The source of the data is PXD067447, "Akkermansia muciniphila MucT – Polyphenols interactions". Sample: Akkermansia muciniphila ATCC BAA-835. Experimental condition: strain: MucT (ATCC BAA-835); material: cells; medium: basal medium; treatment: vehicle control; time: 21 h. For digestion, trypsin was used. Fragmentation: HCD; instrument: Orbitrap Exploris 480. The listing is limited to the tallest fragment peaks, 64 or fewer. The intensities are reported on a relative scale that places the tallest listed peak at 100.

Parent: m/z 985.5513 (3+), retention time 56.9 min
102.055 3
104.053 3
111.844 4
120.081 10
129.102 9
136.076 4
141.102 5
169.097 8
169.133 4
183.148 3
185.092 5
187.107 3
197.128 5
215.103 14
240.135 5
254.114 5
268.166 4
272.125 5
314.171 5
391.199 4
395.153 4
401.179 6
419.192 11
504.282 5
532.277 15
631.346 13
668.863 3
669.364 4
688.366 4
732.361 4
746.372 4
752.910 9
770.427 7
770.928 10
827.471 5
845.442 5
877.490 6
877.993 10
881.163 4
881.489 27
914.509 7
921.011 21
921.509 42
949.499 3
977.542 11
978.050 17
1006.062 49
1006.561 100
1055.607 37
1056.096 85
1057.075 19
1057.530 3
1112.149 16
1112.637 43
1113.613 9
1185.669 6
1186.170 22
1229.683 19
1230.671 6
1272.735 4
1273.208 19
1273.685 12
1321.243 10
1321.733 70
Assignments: 770.427 -> y14 2+, 877.490 -> y16 2+ +TL, 921.011 -> y17 2+ +S, 977.542 -> y18 2+ +I, 1006.062 -> y19 2+ +G, 1055.607 -> y20 2+ +V, 1112.149 -> y21 2+ +I, 1185.669 -> y22 2+ +F, 1321.243 -> y25 2+ +PSS, 881.163 -> y25 3+, 215.103 -> b2 +VD, 314.171 -> b3 +V, 732.361 -> b7, 845.442 -> b8 +I, 187.107 -> a2, 254.114 -> internal-PSS-H2O, 272.125 -> internal-PSS, 419.192 -> internal-PSSF, 532.277 -> internal-PSSFI, 631.346 -> internal-PSSFIV, 102.055 -> immonium E, 104.053 -> immonium M, 120.081 -> immonium F, 770.928 -> y14 2+ 13C, 877.993 -> y16 2+ 13C, 921.509 -> y17 2+ 13C, 978.050 -> y18 2+ 13C, 1006.561 -> y19 2+ 13C
Proposed peptides:
1. VDVPSSFIVGISTLPEIMQNAAARLLGR (0.90)
Mass error: +8.8 ppm
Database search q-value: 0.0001
Protein match: Band 7 protein (Amuc_0578, B2UPD8)
Protein positions: 88-115
Residues whose order the peaks leave open: V1-D2, P4-S6, T13-L14, P15-R28